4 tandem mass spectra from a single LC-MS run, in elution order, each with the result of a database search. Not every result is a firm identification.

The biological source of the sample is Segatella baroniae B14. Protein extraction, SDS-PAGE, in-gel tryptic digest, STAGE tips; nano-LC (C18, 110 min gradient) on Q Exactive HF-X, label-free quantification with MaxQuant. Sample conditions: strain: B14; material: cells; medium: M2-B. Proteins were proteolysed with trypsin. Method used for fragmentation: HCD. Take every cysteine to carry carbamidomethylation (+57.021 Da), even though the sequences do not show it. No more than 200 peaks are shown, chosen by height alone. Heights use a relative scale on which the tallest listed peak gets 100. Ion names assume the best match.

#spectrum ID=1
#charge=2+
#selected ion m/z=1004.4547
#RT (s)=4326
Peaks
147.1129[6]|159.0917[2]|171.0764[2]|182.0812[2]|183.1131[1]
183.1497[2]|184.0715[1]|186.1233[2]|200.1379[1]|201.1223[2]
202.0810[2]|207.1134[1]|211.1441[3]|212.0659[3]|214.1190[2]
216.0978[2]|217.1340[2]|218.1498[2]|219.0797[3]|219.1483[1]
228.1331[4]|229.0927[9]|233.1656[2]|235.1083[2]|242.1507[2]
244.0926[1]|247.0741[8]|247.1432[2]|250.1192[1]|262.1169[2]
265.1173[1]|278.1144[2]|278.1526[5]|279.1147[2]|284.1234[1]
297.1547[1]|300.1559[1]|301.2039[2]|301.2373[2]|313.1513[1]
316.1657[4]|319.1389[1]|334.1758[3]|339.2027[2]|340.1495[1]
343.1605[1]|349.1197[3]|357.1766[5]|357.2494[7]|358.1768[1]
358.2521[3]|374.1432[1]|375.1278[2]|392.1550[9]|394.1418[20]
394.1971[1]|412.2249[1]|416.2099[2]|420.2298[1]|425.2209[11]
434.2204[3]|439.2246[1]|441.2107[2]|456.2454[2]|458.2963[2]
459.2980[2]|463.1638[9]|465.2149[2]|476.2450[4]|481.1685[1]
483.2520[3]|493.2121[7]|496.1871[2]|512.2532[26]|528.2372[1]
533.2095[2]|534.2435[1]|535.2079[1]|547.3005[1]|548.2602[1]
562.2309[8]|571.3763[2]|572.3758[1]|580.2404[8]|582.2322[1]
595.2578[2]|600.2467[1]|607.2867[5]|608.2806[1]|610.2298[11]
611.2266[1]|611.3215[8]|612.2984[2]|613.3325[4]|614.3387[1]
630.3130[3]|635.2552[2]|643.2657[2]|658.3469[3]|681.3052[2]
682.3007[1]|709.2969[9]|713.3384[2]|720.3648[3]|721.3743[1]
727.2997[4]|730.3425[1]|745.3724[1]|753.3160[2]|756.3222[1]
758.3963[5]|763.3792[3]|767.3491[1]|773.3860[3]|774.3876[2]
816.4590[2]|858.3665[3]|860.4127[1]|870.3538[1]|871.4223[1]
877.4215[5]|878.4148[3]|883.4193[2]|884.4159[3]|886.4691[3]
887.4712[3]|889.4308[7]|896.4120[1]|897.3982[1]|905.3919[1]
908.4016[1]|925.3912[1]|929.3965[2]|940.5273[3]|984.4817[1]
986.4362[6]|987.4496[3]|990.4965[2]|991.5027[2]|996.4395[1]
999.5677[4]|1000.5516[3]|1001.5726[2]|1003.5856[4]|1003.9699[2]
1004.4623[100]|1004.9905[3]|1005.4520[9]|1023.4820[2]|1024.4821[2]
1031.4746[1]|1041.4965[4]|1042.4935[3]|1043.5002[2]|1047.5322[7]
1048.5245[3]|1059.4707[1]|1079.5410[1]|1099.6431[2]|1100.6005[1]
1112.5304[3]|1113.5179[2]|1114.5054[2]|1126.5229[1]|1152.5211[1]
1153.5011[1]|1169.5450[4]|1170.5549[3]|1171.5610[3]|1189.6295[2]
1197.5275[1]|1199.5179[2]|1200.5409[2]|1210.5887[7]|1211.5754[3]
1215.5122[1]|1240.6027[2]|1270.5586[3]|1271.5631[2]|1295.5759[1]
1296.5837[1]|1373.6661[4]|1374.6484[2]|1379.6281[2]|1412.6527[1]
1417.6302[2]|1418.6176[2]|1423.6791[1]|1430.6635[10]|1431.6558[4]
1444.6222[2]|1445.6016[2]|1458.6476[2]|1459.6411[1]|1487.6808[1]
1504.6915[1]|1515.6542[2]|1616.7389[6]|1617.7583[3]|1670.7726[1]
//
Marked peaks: 147.1129 is y1, 218.1498 is y2, 434.2204 is y4, 547.3005 is y5, 763.3792 is y7, 877.4215 is y8, 990.4965 is y9, 1047.5322 is y10, 1210.5887 is y11, 1373.6661 is y12, 1430.6635 is y13, 1616.7389 is y14, 229.0927 is b2, 392.1550 is b3, 635.2552 is b5, 200.1379 is y2-H2O, 201.1223 is y2-NH3, 416.2099 is y4-H2O, 745.3724 is y7-H2O, 860.4127 is y8-NH3, 1412.6527 is y13-H2O, 212.0659 is b2-NH3, 374.1432 is b3-H2O, 375.1278 is b3-NH3, 334.1758 is internal YGI, 343.1605 is internal INS[+27.9949], 159.0917 is imm. W, 991.5027 is y9 iso1, 1431.6558 is y13 iso1
Suggested sequence: NNYWGYYGINS[+27.9949]TLTDAK [toss-up]; else NNYWGYYGINST[+27.9949]LTDAK [long shot]
Positional isomers that this scan does not fully resolve.

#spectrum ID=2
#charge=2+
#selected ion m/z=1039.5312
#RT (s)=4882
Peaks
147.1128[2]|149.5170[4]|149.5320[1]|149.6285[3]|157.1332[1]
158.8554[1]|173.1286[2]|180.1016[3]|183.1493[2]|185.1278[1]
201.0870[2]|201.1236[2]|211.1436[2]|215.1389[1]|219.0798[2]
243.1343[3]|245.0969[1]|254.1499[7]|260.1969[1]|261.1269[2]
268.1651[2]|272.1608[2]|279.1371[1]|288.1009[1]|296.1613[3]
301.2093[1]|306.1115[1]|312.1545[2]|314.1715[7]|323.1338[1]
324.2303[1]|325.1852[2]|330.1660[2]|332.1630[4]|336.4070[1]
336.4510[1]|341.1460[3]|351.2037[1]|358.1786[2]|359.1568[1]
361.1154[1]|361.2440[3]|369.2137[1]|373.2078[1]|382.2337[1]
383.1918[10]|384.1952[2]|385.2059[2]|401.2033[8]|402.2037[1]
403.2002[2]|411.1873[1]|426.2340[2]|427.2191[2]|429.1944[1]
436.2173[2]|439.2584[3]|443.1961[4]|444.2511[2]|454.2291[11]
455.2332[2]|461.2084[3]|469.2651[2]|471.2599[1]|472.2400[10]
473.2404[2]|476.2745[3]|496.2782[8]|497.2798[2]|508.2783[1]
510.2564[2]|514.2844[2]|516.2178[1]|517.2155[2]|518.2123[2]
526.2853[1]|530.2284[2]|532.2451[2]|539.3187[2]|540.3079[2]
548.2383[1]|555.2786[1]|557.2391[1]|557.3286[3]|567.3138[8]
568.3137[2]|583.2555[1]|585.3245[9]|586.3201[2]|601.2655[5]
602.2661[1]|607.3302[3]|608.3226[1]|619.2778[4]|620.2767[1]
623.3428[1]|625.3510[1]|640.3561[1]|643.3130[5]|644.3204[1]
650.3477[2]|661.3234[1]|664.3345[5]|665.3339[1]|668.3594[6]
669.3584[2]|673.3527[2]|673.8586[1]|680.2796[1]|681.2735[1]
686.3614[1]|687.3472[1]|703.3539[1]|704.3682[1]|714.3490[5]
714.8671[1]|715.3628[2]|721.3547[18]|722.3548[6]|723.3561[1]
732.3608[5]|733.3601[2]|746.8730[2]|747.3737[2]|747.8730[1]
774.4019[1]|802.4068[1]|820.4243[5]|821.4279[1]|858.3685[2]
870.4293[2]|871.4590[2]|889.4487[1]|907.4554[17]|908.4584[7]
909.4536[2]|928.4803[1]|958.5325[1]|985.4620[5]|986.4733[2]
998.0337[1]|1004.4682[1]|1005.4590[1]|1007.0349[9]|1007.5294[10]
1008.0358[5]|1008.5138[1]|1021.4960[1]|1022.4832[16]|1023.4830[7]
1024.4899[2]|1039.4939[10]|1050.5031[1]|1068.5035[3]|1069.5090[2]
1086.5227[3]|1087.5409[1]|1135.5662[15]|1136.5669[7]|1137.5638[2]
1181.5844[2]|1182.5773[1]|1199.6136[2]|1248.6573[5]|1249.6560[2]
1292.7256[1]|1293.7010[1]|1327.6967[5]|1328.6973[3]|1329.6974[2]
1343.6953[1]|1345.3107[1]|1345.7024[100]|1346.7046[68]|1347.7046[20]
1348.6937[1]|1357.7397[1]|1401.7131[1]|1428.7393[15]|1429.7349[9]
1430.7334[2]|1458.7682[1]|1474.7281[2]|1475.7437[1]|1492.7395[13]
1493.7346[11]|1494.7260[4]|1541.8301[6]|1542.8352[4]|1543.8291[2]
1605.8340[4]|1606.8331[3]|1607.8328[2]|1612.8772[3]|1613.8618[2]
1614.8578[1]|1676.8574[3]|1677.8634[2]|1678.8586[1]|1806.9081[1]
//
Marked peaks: 147.1128 is y1, 260.1969 is y2, 361.2440 is y3, 476.2745 is y4, 664.3345 is y6, 721.3547 is y7, 820.4243 is y8, 907.4554 is y9, 1022.4832 is y10, 1135.5662 is y11, 1248.6573 is y12, 1345.7024 is y13, 673.3527 is y13^2+, 1492.7395 is y14, 746.8730 is y14^2+, 1605.8340 is y15, 1676.8574 is y16, 272.1608 is b3, 401.2033 is b4, 472.2400 is b5, 585.3245 is b6, 732.3608 is b7, 802.4068 is y8-H2O, 889.4487 is y9-H2O, 1004.4682 is y10-H2O, 1005.4590 is y10-NH3, 1327.6967 is y13-H2O, 1428.7393 is y14-CH4SO, 1474.7281 is y14-H2O, 1541.8301 is y15-CH4SO, 254.1499 is b3-H2O, 383.1918 is b4-H2O, 454.2291 is b5-H2O, 567.3138 is b6-H2O, 668.3594 is b7-CH4SO, 714.3490 is b7-H2O, 373.2078 is a4, 557.3286 is a6, 704.3682 is a7, 1007.0349 is prec-CH4SO^2+, 157.1332 is internal AL-CO, 173.1286 is internal SI-CO, 183.1493 is internal PI-CO, 185.1278 is internal AL, 201.0870 is internal EA, 201.1236 is internal SI, 211.1436 is internal PI, 215.1389 is internal TI, 243.1343 is internal IE, 245.0969 is internal M[+15.9949]P, 261.1269 is internal LM[+15.9949], 296.1613 is internal IEA-H2O, 312.1545 is internal SIE-H2O, 314.1715 is internal IEA, 324.2303 is internal PII, 330.1660 is internal SIE, 332.1630 is internal ALM[+15.9949], 358.1786 is internal LM[+15.9949]P, 359.1568 is internal DSVG, 361.1154 is internal GGMD, 439.2584 is internal PIID, 461.2084 is internal EALM[+15.9949], 526.2853 is internal PIIDS, 384.1952 is b4-H2O iso1, 402.2037 is b4 iso1, 455.2332 is b5-H2O iso1, 473.2404 is b5 iso1, 568.3137 is b6-H2O iso1, 665.3339 is y6 iso1, 669.3584 is b7-CH4SO iso1, 673.8586 is y13^2+ iso1, 722.3548 is y7 iso1, 723.3561 is y7 iso2, 733.3601 is b7 iso1, 747.3737 is y14^2+ iso1, 747.8730 is y14^2+ iso2, 821.4279 is y8 iso1, 908.4584 is y9 iso1, 909.4536 is y9 iso2, 1007.5294 is prec-CH4SO^2+ iso1, 1008.0358 is prec-CH4SO^2+ iso2, 1023.4830 is y10 iso1, 1024.4899 is y10 iso2, 1136.5669 is y11 iso1, 1137.5638 is y11 iso2, 1249.6560 is y12 iso1, 1328.6973 is y13-H2O iso1, 1329.6974 is y13-H2O iso2, 1346.7046 is y13 iso1, 1347.7046 is y13 iso2, 1429.7349 is y14-CH4SO iso1, 1430.7334 is y14-CH4SO iso2, 1475.7437 is y14-H2O iso1, 1493.7346 is y14 iso1, 1494.7260 is y14 iso2, 1542.8352 is y15-CH4SO iso1, 1543.8291 is y15-CH4SO iso2, 1606.8331 is y15 iso1, 1607.8328 is y15 iso2, 1677.8634 is y16 iso1, 1678.8586 is y16 iso2
Suggested sequence: ASIEALM[+15.9949]PIIDSVGGMDTIK via the M+1 peak [near certain]
Bonds covered: 16 of 19
Order not fixed by the main ion series: A1-I3, G15-M16

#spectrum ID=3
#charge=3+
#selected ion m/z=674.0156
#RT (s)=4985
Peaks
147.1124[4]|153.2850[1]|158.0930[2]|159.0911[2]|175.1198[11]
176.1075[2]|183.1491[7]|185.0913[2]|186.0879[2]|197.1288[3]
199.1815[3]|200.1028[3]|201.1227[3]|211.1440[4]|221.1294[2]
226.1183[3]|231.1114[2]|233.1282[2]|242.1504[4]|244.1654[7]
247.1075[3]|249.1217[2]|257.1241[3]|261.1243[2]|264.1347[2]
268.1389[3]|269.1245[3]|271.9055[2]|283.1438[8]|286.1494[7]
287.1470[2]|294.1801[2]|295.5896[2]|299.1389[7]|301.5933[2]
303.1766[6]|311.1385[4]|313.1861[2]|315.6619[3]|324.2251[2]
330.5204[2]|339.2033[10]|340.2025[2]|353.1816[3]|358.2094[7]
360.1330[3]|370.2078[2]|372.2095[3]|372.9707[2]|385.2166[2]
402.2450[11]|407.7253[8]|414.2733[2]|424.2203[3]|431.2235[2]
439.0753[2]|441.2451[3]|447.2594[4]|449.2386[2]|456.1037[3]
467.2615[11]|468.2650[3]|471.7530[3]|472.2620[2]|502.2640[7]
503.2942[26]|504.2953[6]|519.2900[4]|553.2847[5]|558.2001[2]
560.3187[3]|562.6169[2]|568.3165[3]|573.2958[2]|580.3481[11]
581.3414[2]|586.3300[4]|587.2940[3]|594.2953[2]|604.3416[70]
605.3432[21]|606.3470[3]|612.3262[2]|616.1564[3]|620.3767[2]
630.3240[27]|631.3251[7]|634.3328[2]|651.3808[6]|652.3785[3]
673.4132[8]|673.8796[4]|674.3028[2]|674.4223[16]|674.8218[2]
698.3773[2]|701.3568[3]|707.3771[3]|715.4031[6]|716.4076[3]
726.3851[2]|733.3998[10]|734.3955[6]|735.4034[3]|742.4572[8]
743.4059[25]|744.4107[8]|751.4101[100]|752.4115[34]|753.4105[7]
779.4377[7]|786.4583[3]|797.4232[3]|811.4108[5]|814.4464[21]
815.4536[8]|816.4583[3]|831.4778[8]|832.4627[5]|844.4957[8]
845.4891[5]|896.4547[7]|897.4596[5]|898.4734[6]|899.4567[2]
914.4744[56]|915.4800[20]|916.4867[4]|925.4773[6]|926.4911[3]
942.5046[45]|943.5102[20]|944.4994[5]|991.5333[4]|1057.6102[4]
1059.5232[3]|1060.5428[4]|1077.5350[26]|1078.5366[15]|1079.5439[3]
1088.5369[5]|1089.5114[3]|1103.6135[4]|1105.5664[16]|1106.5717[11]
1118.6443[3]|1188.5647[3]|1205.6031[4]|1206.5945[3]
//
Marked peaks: 175.1198 is y1, 303.1766 is y2, 402.2450 is y3, 503.2942 is y4, 604.3416 is y5, 751.4101 is y6, 914.4744 is y7, 1077.5350 is y8, 1205.6031 is y9, 261.1243 is b2, 502.2640 is b4, 630.3240 is b5, 743.4059 is b6, 814.4464 is b7, 942.5046 is b8, 1105.5664 is b9, 158.0930 is y1-NH3, 286.1494 is y2-NH3, 385.2166 is y3-NH3, 586.3300 is y5-H2O, 733.3998 is y6-H2O, 896.4547 is y7-H2O, 1059.5232 is y8-H2O, 1188.5647 is y9-NH3, 594.2953 is y9-H2O^2+, 726.3851 is b6-NH3, 797.4232 is b7-NH3, 925.4773 is b8-NH3, 1088.5369 is b9-NH3, 233.1282 is a2, 183.1491 is internal PI-CO, 200.1028 is internal AQ, 201.1227 is internal TV, 211.1440 is internal PI, 221.1294 is internal FT-CO, 231.1114 is internal FT-H2O, 242.1504 is internal IQ, 249.1217 is internal FT, 257.1241 is internal QQ, 283.1438 is internal YF-CO, 311.1385 is internal YF, 313.1861 is internal QIA, 339.2033 is internal PIQ, 370.2078 is internal IQQ, 441.2451 is internal QQIA, 449.2386 is internal FTTV, 467.2615 is internal PIQQ, 580.3481 is internal PIQQI, 651.3808 is internal PIQQIA, 468.2650 is internal PIQQ iso1, 504.2953 is y4 iso1, 605.3432 is y5 iso1, 606.3470 is y5 iso2, 631.3251 is b5 iso1, 652.3785 is internal PIQQIA iso1, 744.4107 is b6 iso1, 752.4115 is y6 iso1, 753.4105 is y6 iso2, 815.4536 is b7 iso1, 816.4583 is b7 iso2, 897.4596 is y7-H2O iso1, 915.4800 is y7 iso1, 916.4867 is y7 iso2, 943.5102 is b8 iso1, 1078.5366 is y8 iso1, 1079.5439 is y8 iso2, 1106.5717 is b9 iso1
Suggested sequence: YPIQQIAQYYFTTVQR via the M+1 peak [near certain]
Bonds covered: 13 of 15
Order not fixed by the main ion series: Y1-P2, I3-Q4

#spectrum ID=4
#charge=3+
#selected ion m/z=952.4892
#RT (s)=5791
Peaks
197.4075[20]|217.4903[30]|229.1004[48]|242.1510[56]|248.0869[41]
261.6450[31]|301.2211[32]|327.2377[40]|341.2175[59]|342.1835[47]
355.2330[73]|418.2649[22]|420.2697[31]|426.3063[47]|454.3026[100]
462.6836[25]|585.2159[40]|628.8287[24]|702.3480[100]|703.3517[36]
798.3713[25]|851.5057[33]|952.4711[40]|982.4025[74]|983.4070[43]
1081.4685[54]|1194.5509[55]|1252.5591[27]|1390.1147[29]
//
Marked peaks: 248.0869 is y2, 702.3480 is y6, 242.1510 is b3, 355.2330 is b4, 454.3026 is b5, 851.5057 is b9, 327.2377 is a4, 426.3063 is a5, 341.2175 is internal LLN, 342.1835 is internal IMP, 585.2159 is internal PENED, 703.3517 is y6 iso1
Suggested sequence: AGIIVPATQPENEDVLM[+15.9949]LIMPMLLND via the M+2 peak [long shot]; else AGIIVPATQPENEDVLMLIM[+15.9949]PMLLND via the M+2 peak [long shot]
Positional isomers that this scan does not fully resolve.